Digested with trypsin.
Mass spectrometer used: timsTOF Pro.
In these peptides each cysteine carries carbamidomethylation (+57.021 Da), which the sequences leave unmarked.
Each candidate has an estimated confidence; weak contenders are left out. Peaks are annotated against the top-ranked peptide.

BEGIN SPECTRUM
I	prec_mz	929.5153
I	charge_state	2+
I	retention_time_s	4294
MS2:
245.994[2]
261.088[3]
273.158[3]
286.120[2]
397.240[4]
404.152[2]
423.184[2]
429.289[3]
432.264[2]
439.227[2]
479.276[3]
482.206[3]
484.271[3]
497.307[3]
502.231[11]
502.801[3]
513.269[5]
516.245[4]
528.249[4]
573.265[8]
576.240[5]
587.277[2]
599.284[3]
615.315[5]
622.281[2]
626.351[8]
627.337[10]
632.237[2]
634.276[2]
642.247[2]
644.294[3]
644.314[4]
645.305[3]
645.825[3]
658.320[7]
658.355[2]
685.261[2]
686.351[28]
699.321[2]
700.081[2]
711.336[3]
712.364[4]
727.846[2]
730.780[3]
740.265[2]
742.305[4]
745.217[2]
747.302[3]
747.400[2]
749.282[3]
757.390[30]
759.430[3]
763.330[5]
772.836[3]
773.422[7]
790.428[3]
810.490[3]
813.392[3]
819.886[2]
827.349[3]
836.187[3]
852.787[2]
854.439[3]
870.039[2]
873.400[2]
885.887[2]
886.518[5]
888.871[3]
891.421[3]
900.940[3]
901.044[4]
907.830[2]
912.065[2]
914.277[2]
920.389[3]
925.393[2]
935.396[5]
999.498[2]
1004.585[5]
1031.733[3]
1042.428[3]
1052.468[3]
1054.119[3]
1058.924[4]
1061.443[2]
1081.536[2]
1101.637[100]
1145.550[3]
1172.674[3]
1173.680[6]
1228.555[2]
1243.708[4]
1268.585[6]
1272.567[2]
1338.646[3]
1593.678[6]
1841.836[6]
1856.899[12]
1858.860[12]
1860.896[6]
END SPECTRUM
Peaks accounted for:
1004.585  y9
502.801  y9 2+
1101.637  y10 +P
1172.674  y11 +A
1243.708  y12 +A
261.088  b2 +EM
502.231  b5 +AVA
615.315  b6 +L
686.351  b7 +A
757.390  b8 +A
854.439  b9 +P
658.355  a7
Top hit: EMAVALAAPPPPPIQTVR
Confidence: 85%
Neutral mass: 1857.016 Da | Residues the ladder does not order: E1-M2, A3-A5, P10-R18